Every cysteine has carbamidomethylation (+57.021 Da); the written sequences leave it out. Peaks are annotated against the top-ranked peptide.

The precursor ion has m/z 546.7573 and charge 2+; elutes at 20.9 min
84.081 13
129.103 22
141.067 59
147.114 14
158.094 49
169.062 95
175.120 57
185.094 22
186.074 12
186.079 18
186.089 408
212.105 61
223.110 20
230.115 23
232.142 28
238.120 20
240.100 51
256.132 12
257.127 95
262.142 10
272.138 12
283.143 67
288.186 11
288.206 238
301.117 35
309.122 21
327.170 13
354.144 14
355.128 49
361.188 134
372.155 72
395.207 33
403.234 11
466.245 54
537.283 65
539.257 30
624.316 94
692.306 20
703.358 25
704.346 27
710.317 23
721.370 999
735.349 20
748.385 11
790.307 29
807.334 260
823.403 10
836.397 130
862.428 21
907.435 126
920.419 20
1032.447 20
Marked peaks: 175.120 [y1+], 232.142 [y2+], 395.207 [y3+], 466.245 [y4+], 537.283 [y5+], 624.316 [y6+], 721.370 [y7+], 361.188 [y7++], 836.397 [y8+], 907.435 [y9+], 186.089 [b2+], 257.127 [b3+], 372.155 [b4+], 703.358 [y7-H2O+], 704.346 [y7-NH3+], 169.062 [b2-NH3+], 240.100 [b3-NH3+], 354.144 [b4-H2O+], 355.128 [b4-NH3+], 158.094 [a2+], 185.094 [internal-PS], 212.105 [internal-SAA-H2O], 230.115 [internal-SAA], 238.120 [internal-PSA-H2O], 256.132 [internal-PSA], 301.117 [internal-NAD], 327.170 [internal-PSAA]
Possible peptides: {"ANADPSAAYGR": 0.99}
Mods: none | Calculated monoisotopic mass: 1091.4996 Da | Bond coverage: 9 of 10 | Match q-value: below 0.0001 | Residues the ladder does not order: A1-N2

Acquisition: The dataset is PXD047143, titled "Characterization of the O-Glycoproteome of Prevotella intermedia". Taxonomy: Prevotella intermedia ATCC 25611 = DSM 20706. Recorded for this sample: strain: ATCC 25611. The enzyme used for digestion was trypsin. The instrument was Orbitrap Fusion Lumos.